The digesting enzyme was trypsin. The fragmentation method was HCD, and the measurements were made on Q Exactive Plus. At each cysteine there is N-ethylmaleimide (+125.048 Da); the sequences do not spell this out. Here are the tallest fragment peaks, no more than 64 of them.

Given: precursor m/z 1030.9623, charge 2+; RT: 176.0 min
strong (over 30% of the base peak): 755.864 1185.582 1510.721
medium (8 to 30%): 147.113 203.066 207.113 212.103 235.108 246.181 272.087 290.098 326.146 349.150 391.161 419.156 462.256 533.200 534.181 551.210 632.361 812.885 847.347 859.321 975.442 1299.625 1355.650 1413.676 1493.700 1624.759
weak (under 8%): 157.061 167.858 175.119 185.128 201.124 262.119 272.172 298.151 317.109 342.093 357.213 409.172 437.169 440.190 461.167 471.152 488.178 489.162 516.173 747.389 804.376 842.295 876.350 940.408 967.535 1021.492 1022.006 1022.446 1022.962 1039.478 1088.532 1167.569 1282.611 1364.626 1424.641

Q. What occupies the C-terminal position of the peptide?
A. Lysine, i.e. K.

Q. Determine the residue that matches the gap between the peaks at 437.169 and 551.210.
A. The observed gap, 114.041, agrees with the residue mass of asparagine (N), 114.043.

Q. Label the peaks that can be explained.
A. y1+ +K 147.113; y2+ +V 246.181; y4+ +SE 462.256; y6+ +GL 632.361; y7+ +D 747.389; y8+ +C 975.442; y9+ +L 1088.532; y10+ +P 1185.582; y11+ +N 1299.625; y12+ +N 1413.676; y13+ +P 1510.721; y13++ 755.864; y14+ +N 1624.759; y14++ 812.885; b2+ +SD 203.066; b3+ +S 290.098; b4+ +F 437.169; b5+ +N 551.210; b8+ +PNN 876.350; y3-H2O+ 357.213; y10-H2O+ 1167.569; y13-NH3+ 1493.700; y14-NH3++ 804.376; b3-H2O+ 272.087; b4-H2O+ 419.156; b5-H2O+ 533.200; b5-NH3+ 534.181; b8-NH3+ 859.321; a4+ 409.172; precursor-NH3++ 1022.446; internal LS 201.124; internal SF-CO 207.113; internal NP 212.103; internal SF 235.108; internal FN 262.119; internal NPN 326.146; internal SFN 349.150; internal NPNN 440.190

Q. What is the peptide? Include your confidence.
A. SDSFNPNNPLCDGLSEVK - 0.99

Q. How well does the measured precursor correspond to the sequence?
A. From the calculated m/z, 1030.9651, an error of -2.7 ppm follows.

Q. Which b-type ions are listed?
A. b2, b3, b4, b5 and b8.

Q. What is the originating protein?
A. 1-phosphatidylinositol 4,5-bisphosphate phosphodiesterase gamma (sl, Q9VXH3), residues 1093 to 1110.

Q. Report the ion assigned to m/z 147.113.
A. The ion at m/z 147.113 is y1+, corresponding to the last residue (K), charge 1+.